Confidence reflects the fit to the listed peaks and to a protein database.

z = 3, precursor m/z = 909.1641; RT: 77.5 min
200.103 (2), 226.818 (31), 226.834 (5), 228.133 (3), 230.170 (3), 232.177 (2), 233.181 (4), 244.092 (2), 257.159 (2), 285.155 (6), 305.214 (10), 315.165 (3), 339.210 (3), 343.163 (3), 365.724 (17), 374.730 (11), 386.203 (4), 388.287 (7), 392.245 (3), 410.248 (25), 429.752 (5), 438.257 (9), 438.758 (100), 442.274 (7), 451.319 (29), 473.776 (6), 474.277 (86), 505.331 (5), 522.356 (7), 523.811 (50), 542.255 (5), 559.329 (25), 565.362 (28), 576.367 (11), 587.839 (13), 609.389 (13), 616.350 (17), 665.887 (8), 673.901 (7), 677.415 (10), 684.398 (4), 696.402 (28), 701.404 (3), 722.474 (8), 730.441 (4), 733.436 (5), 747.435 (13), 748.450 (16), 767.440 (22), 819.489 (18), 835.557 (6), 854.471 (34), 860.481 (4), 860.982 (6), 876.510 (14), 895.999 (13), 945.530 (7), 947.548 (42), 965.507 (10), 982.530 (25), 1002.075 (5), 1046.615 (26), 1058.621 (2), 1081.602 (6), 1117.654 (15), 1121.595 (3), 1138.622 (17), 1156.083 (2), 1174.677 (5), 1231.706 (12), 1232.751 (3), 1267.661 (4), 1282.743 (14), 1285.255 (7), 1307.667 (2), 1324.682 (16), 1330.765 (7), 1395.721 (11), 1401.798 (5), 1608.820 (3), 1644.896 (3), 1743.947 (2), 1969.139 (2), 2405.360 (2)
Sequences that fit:
1) [TMTpro]-SLATAAGAVAGGVAGQ[Deamidated]GVQSAMNK[TMTpro]: 0.99
Modified residues: a TMTpro tag on the N-terminus, deamidation on Q16 and a TMTpro tag on K24 | Theoretical neutral mass: 2724.4726 Da | Error: -0.8 ppm | Explained intensity: 45% | Backbone bonds with an ion: 23 of 23 | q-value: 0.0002 | Neutral mass: 2724.470 Da | Order not shown by the fragments: none
Interpreted peaks: 200.103 internal AAG, 228.133 internal VQ, 244.092 internal GQ[Deamidated]G, 285.155 internal GVQ, 305.214 cleaved tag, 315.165 internal VQS, 343.163 internal GQ[Deamidated]GV, 386.203 internal VQSA, 392.245 b1, 451.319 y1, 505.331 b2, 565.362 y2, 576.367 b3, 677.415 b4, 696.402 y3, 730.441 b5-18, 748.450 b5, 767.440 y4, 819.489 b6, 854.471 y5, 876.510 b7, 947.548 b8, 965.507 y6-17, 982.530 y6, 1046.615 b9, 1081.602 y7, 1117.654 b10, 1121.595 y8-17, 1138.622 y8, 1174.677 b11, 1231.706 b12, 1267.661 y9, 1307.667 y10-17, 1324.682 y10, 1330.765 b13, 1395.721 y11, 1401.798 b14, 1608.820 y14, 1644.896 b17, 1743.947 b18

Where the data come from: The peptides result from digestion with trypsin. Note that the instrument was Orbitrap Fusion Lumos.